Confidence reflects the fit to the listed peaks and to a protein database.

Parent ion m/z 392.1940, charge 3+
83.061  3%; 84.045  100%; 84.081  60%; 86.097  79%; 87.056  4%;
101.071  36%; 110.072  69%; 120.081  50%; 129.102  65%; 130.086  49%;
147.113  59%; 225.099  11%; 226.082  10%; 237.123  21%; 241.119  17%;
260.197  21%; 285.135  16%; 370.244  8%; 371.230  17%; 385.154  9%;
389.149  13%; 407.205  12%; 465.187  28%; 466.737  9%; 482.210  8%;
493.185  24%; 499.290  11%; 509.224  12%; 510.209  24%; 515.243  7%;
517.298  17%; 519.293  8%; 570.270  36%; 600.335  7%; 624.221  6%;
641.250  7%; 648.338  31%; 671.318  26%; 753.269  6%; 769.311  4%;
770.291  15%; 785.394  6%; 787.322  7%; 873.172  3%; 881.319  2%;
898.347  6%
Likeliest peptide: QNFHMEQLK, probability 99%
Backbone bonds with an ion: 7 of 8
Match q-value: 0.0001
Protein: SWI/SNF complex subunit SMARCC1 (Smarcc1, P97496)
Measured neutral mass: 1173.560 Da
Peak annotations:
- y1, 147.113
- y2, 260.197
- y4, 517.298
- y5, 648.338
- y6, 785.394
- y7++, 466.737
- b6, 787.322
- y1-H2O, 129.102
- y1-NH3, 130.086
- y3-H2O, 370.244
- y3-NH3, 371.230
- y4-H2O, 499.290
- y8-NH3++, 515.243
- b2-H2O, 225.099
- b2-NH3, 226.082
- b4-H2O, 509.224
- b4-NH3, 510.209
- b5-NH3, 641.250
- b6-H2O, 769.311
- b6-NH3, 770.291
- b6-H2O++, 385.154
- b7-NH3, 898.347
- a1, 101.071
- internal-FH, 285.135
- internal-MEQ, 389.149
- immonium E-H2O, 84.045
- immonium K-NH3, 84.081
- immonium L/I, 86.097
- immonium N, 87.056
- immonium H, 110.072
- immonium F, 120.081

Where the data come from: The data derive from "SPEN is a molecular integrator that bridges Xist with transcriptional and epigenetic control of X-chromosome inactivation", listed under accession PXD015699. Sample species: Mus musculus. Recorded for this sample: material: nuclear extract; extract: GFP-trap immunoprecipitate. The digesting enzyme was trypsin. The instrument was Q Exactive HF-X, and the fragmentation method was HCD.